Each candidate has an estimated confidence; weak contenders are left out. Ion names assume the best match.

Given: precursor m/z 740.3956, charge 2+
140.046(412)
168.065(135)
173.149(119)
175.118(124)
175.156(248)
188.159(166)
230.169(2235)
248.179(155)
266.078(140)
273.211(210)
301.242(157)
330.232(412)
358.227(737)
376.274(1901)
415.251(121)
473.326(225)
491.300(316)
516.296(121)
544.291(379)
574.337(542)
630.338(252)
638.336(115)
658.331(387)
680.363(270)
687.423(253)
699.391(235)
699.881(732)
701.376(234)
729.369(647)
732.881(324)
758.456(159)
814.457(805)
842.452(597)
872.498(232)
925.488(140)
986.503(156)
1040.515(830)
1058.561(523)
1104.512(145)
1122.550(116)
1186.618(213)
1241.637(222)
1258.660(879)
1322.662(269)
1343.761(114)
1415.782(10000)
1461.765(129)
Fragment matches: 376.274: y1 +K(+229.16) | 491.300: y2 +D | 638.336: y3 +M(+15.99) | 1122.550: y8 | 358.227: b1 +(+229.16)-Q | 415.251: b2 +G | 544.291: b3 +E | 658.331: b4 +N | 729.369: b5 +A | 842.452: b6 +I | 1104.512: b8 +M(+15.99)D | 574.337: y3-CH4SO | 687.423: y4-CH4SO | 758.456: y5-CH4SO | 872.498: y6-CH4SO | 1058.561: y8-CH4SO | 925.488: b7-CH4SO | 1040.515: b8-CH4SO | 330.232: a1 | 516.296: a3 | 630.338: a4 | 701.376: a5 | 814.457: a6 | 230.169: whole tag
Candidate: (+229.16)-QGENAIM(+15.99)DK(+229.16)
How sure: almost certain
Mods: a TMT 6/10/11-plex tag on the N-terminus, oxidation on M7 and a TMT 6/10/11-plex tag on K9 | Molecular formula: C56[13C]8H108N14[15N]2O21S | Explained intensity: 44% | Bonds covered: 8 of 8 | Protein match: MAM domain-containing protein (NEMVEDRAFT_v1g110181, A7S9K7) | Position in protein: 72-80

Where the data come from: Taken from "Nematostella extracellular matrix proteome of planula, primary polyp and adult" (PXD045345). Organism: Nematostella vectensis. Recorded for this sample: material: decellularized mesoglea (extracellular matrix). Digestion of the proteins employed trypsin. Instrument = Q Exactive.